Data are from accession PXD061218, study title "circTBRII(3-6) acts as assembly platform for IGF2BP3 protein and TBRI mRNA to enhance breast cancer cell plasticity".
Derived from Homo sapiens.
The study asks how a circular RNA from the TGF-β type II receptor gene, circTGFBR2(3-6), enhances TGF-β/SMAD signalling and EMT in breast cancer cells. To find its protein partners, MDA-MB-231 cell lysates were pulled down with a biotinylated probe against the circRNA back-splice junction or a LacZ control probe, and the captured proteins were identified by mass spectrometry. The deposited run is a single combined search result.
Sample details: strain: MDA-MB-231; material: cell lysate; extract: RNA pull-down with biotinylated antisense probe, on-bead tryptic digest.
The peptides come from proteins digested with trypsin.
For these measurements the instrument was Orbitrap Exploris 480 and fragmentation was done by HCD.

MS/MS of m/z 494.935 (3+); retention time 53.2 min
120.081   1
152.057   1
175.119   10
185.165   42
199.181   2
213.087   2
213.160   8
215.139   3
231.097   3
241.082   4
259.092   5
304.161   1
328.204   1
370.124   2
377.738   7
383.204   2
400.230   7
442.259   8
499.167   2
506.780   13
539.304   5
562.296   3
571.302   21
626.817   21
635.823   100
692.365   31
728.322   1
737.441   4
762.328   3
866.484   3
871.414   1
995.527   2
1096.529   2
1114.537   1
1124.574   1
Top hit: VIEEEEVVRPQR
Probability correct: 99%
Modified residues: none; Chemical formula: C63H107N19O22; Monoisotopic mass: 1481.7838 Da; Bonds covered: 9 of 11; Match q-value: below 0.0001; Protein match: NFX1-type zinc finger-containing protein 1 (ZNFX1, Q9P2E3); Protein's organism: Homo sapiens; Measured neutral mass: 1481.783 Da; Residues the ladder does not order: V8-R9, P10-Q11
Peak labels: {"175.119": "y1", "185.165": "a2", "213.160": "b2", "231.097": "internal EE-CO", "241.082": "internal EE-H2O", "259.092": "internal EE", "328.204": "y5++", "377.738": "y6++", "383.204": "y3-NH3", "400.230": "y3", "442.259": "y7++", "506.780": "y8++", "539.304": "y4-NH3", "562.296": "y9-H2O++", "571.302": "y9++", "626.817": "y10-H2O++", "635.823": "y10++", "692.365": "y11++", "737.441": "y6-NH3", "866.484": "y7-NH3", "995.527": "y8-NH3", "1124.574": "y9-NH3"}